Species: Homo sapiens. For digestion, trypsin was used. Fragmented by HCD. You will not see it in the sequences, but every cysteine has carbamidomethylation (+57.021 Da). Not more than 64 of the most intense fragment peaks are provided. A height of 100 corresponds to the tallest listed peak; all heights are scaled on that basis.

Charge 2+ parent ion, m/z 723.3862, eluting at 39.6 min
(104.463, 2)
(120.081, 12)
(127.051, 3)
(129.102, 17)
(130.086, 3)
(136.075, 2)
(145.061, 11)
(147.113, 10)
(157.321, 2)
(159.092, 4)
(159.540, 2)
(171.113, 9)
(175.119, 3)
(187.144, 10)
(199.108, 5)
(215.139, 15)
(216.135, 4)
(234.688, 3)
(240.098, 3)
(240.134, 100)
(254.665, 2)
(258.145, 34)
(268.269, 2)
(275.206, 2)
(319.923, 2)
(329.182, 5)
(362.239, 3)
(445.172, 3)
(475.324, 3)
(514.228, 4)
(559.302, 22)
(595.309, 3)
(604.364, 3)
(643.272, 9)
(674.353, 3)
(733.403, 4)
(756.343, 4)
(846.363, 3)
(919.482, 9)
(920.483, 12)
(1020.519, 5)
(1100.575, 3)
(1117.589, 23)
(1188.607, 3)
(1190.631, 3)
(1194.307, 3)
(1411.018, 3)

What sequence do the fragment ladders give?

Precursor neutral mass is 1444.758 Da (m/z 723.3862, charge state 2+).

y ions: C-terminus first, starting mass water plus a proton (19.018):
y1 147.113: +128.095 = K
y2 275.206: +128.093 = K
y3 362.239: +87.033 = S
y4 475.324: +113.085 = L/I
y5 604.364: +129.040 = E
y6 733.403: +129.039 = E
y7 919.482: +186.079 = W
y8 1020.519: +101.037 = T
y9 1117.589: +97.070 = P
y10 1188.607: +71.018 = A
Subtracting the last y ion from MH+: 257.16 = a gap that fits R + T (order open)

b series read N-terminus first; origin at a proton (1.007):
b? 145.061: +144.054 = a gap that fits G + S (order open)
b? 258.145: +113.084 = L/I
b? 329.182: +71.037 = A

These steps get as far as [gap 144.054]LAPTWEELSKK, leaving the gaps open. Each L may be isoleucine.

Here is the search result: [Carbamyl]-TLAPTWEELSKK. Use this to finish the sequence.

[Carbamyl]-T weighs 144.053, for the gap of 144.054.
Its calculated mass is 1444.756 Da, and the precursor gives 1444.758.

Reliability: confident
Explained peaks: y(1) at 147.113, y(2) at 275.206, y(3) at 362.239, y(4) at 475.324, y(5) at 604.364, y(6) at 733.403, y(7) at 919.482, y(8) at 1020.519, y(9) at 1117.589, y(9)++ at 559.302, y(10) at 1188.607, b(1) at 145.061, b(2) at 258.145, b(3) at 329.182, y(1)-H2O at 129.102, y(1)-NH3 at 130.086, y(9)-NH3 at 1100.575, b(2)-H2O at 240.134, internal PT-CO at 171.113, internal PT at 199.108, internal SK at 216.135, internal WEE at 445.172, internal PTWE at 514.228, internal PTWEE at 643.272, immonium W at 159.092